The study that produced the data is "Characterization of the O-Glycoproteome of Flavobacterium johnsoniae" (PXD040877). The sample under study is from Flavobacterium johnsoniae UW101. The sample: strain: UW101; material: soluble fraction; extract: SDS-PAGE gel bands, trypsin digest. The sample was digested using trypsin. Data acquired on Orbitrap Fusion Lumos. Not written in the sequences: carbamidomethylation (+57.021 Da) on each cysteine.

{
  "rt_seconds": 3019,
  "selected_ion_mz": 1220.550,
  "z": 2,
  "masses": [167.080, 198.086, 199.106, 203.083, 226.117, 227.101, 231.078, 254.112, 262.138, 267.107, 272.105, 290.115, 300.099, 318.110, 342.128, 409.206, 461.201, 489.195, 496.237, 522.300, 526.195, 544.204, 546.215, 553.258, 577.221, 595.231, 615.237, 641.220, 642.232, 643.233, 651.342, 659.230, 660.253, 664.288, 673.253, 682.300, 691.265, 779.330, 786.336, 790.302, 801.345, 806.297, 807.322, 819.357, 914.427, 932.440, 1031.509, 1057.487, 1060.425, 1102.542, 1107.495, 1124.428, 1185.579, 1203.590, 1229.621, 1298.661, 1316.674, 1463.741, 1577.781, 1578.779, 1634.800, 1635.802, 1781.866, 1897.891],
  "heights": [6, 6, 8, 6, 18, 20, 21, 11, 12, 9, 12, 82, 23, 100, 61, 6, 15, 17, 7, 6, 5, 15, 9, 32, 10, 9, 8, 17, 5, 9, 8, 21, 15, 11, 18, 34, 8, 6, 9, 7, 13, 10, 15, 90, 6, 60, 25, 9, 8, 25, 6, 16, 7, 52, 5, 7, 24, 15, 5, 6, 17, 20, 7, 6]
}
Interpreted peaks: 199.106 -> internal PE-CO | 203.083 -> a2 | 227.101 -> internal PE | 231.078 -> b2 | 262.138 -> y2 | 267.107 -> internal HE | 290.115 -> a3 | 300.099 -> b3-H2O | 318.110 -> b3 | 342.128 -> internal PED | 409.206 -> y3 | 489.195 -> internal PEDF | 496.237 -> y4 | 526.195 -> b5-H2O | 544.204 -> b5 | 546.215 -> internal PEDFG | 553.258 -> y5 | 641.220 -> b6-H2O | 659.230 -> b6 | 660.253 -> internal PEDFGN | 664.288 -> y6-H2O | 682.300 -> y6 | 801.345 -> y7-H2O | 806.297 -> b7 | 819.357 -> y7 | 914.427 -> y8-H2O | 932.440 -> y8 | 1031.509 -> y9 | 1102.542 -> y10 | 1124.428 -> b10 | 1185.579 -> y11-H2O | 1203.590 -> y11 | 1298.661 -> y12-H2O | 1316.674 -> y12 | 1463.741 -> y13 | 1577.781 -> y14 | 1578.779 -> y14 isotope | 1634.800 -> y15 | 1635.802 -> y15 isotope | 1781.866 -> y16
Best hit: (ac)-MGSPEDFGNFITAVIHEGSFDK (prob. 85%)
Mods: acetylation on the N-terminus
Formula: C109H158N26O36S
Calculated monoisotopic mass: 2439.1053 Da
Share of listed intensity explained: 81%
Species: Flavobacterium johnsoniae
Observed mass: 2439.085 Da
Residues whose order the peaks leave open: M1-G2, P4-E5, D21-K22